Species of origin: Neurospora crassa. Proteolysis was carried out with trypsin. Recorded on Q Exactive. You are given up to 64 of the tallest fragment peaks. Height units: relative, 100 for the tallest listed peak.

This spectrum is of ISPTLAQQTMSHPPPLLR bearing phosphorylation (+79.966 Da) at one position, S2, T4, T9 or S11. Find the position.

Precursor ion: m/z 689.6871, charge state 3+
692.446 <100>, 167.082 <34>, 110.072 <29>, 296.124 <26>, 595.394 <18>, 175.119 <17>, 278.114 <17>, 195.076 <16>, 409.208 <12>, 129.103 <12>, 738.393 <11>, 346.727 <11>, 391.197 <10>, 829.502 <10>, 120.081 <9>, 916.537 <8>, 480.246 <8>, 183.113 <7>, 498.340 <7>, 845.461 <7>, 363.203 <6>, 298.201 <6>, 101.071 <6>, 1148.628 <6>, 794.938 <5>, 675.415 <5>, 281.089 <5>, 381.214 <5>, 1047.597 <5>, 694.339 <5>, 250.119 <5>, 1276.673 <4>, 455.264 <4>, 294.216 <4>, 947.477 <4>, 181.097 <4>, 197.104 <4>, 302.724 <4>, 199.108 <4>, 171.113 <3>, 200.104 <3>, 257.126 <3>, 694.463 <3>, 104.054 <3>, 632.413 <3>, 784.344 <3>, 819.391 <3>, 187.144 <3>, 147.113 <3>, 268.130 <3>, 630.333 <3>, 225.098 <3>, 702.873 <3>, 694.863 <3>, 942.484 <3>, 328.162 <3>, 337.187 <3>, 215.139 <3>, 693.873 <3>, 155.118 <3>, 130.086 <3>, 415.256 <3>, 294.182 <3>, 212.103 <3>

b2 at 281.089 and y15++ at 845.461 can be matched with the modification on S2, but not with it on T4. y13++ at 738.393, y15++ at 845.461 and y10 at 1148.628 can be explained by S2 but not by T9. Putting the modification on S2 matches y13++ at 738.393, y15++ at 845.461 and y8 at 916.537; putting it on S11 does not. The peptide is IS(ph)PTLAQQTMSHPPPLLR; the site is S2.

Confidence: 99%
Peak annotations:
m/z 101.071: Q immonium
m/z 104.054: M immonium
m/z 110.072: H immonium
m/z 171.113: internal-PT-CO
m/z 175.119: y1
m/z 181.097: internal-PT-H2O
m/z 183.113: b2-H3PO4
m/z 187.144: internal-TL-CO
m/z 197.104: internal-SH-CO
m/z 199.108: internal-PT
m/z 200.104: internal-AQ
m/z 215.139: internal-TL
m/z 225.098: internal-SH
m/z 257.126: internal-QQ
m/z 281.089: b2
m/z 298.201: y5++
m/z 328.162: internal-AQQ
m/z 346.727: y6++
m/z 381.214: b4-H3PO4
m/z 415.256: y7++
m/z 498.340: y4
m/z 595.394: y5
m/z 630.333: y11-NH3++
m/z 675.415: y6-NH3
m/z 692.446: y6
m/z 693.873: y12-H2O++
m/z 702.873: y12++
m/z 738.393: y13++
m/z 794.938: y14++
m/z 829.502: y7
m/z 845.461: y15++
m/z 916.537: y8
m/z 1148.628: y10
m/z 1276.673: y11